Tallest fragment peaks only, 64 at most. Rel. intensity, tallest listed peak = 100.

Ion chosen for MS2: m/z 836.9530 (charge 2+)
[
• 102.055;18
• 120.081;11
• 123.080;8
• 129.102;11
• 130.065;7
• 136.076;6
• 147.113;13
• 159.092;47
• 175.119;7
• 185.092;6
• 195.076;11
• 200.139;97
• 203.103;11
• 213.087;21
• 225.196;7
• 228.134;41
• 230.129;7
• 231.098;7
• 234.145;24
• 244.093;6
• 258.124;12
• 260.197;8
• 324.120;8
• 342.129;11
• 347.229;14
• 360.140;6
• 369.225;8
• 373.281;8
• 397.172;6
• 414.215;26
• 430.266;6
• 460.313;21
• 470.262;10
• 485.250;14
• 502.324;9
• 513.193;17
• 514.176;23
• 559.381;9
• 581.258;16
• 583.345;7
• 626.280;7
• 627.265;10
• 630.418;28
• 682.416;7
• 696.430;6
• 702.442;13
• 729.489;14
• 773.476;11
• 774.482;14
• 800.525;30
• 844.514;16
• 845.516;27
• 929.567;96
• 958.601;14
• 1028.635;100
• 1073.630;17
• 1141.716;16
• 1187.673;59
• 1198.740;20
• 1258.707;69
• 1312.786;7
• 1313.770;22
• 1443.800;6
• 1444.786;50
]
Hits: {"ETEN(+0.98)GLVEAVAVLISK": "very high"}
PTMs: deamidation on N4; Molecular formula: C73H125N17O27; Calculated monoisotopic mass: 1671.8931 Da; Mass error: -1.0 ppm; Explained intensity: 41%; Neutral mass: 1671.891 Da; Order taken from the database: E1-T2
Annotation:
ion	m/z
y1	147.11
y2	234.15
y3	347.23
y4	460.31
y5	559.38
y6	630.42
y7	729.49
y8	800.53
y9	929.57
y10	1028.64
y11	1141.72
y12	1198.74
y13	1313.77
b2	231.10
b3	360.14
y1-H2O	129.10
b2-H2O	213.09
b3-H2O	342.13
b5-H2O	514.18
b6-H2O	627.27
a1	102.06
a2	203.10

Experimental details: Species sampled: Nicotiana benthamiana. Sample details: material: leaf nuclear fractions and isolated Cajal bodies; extract: fluorescence-activated sorted nuclei and particles, crosslink reversed; method: label-free, Orbitrap Exploris 480, top20 HCD; pooled peak list. The digesting enzyme was trypsin. The peak lists were processed by MaxQuant, which moves fragments of known charge to their 1+ m/z.